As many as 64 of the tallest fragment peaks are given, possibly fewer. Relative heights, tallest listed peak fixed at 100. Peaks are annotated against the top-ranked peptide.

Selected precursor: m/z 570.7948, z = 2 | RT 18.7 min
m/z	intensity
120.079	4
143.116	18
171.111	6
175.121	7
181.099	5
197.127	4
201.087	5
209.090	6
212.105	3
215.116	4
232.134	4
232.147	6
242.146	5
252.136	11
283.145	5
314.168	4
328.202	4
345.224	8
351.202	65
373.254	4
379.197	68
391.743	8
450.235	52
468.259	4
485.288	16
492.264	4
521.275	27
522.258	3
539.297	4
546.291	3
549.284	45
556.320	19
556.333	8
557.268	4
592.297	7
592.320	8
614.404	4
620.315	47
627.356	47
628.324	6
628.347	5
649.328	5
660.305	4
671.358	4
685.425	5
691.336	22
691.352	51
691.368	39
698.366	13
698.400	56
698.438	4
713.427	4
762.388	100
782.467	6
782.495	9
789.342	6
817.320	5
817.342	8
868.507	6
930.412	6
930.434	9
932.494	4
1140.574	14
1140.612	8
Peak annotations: 175.121 [y1]; 549.284 [y4]; 620.315 [y5]; 691.352 [y6]; 762.388 [y7]; 932.494 [y9]; 379.197 [b4]; 450.235 [b5]; 521.275 [b6]; 592.320 [b7]; 252.136 [b6-H2O^2+]; 1140.574 [precursor]; 143.116 [int. GI-CO]; 171.111 [int. GI]; 242.146 [int. GIA]
Match: AHGIAAAC[+57.0215]TLR 0.90
Modified residues: carbamidomethylation on C8
Theoretical neutral mass: 1139.5870 Da
Mass error: -10.4 ppm
Share of listed intensity explained: 49%
Cleavages seen: 6 of 10
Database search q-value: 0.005
Measured neutral mass: 1139.575 Da
Cleavage: one end was not made by the enzyme

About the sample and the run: Conditions of this sample: organism: Mycobacterium bovis BCG; medium: Sauton medium; extract: SDS-PAGE gel band, in-gel trypsin digest. Digest: trypsin. Analysis was carried out on TripleTOF 5600.